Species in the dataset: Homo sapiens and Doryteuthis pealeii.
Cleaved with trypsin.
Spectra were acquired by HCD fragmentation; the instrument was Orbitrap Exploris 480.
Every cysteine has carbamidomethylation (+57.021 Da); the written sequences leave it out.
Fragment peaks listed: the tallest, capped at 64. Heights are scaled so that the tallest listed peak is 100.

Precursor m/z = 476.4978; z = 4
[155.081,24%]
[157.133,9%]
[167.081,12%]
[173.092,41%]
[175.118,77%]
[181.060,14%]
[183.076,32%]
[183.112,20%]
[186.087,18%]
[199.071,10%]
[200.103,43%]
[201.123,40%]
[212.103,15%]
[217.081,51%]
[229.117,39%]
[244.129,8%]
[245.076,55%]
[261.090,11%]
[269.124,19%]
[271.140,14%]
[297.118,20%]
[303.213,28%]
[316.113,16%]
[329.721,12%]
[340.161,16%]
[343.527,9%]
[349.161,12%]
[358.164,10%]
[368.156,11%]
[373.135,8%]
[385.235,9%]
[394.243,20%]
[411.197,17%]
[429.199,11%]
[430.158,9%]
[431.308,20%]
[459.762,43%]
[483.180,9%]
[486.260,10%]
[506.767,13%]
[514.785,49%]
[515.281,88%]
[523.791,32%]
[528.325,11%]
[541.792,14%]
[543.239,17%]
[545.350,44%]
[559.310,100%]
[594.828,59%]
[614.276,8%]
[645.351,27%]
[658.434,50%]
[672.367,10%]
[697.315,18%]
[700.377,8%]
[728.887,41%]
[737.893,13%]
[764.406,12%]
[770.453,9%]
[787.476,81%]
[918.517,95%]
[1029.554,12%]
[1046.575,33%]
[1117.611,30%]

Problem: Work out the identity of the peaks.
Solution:
175.118	y1 +R
303.213	y2 +K
431.308	y3 +K
545.350	y4 +N
658.434	y5 +L
329.721	y5++
787.476	y6 +E
394.243	y6++
918.517	y7 +M
459.762	y7++
1046.575	y8 +Q
523.791	y8++
1117.611	y9 +A
559.310	y9++
594.828	y10++ +A
645.351	y11++ +T
737.893	y14++ +GGA
229.117	b2 +LD
358.164	b3 +E
429.199	b4 +A
543.239	b6 +GG
614.276	b7 +A
528.325	y4-NH3
770.453	y6-NH3
385.235	y6-H2O++
1029.554	y8-NH3
514.785	y8-H2O++
515.281	y8-NH3++
700.377	y13-H2O++
728.887	y14-H2O++
764.406	y15-H2O++
697.315	b8-H2O
201.123	a2
155.081	internal AT-H2O
173.092	internal AT
186.087	internal AGG
200.103	internal AQ
217.081	internal DE-CO
244.129	internal ATA
245.076	internal DE
261.090	internal ME
271.140	internal AAQ
316.113	internal DEA
373.135	internal DEAG

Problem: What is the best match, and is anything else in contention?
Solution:
1) LDEAGGATAAQMELNKKR (near certain)

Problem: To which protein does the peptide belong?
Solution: Myosin heavy chain isoform C (MYH, G4V4Y8, Doryteuthis pealeii), residues 1150 to 1167; it is shared, with other genes numbering 1.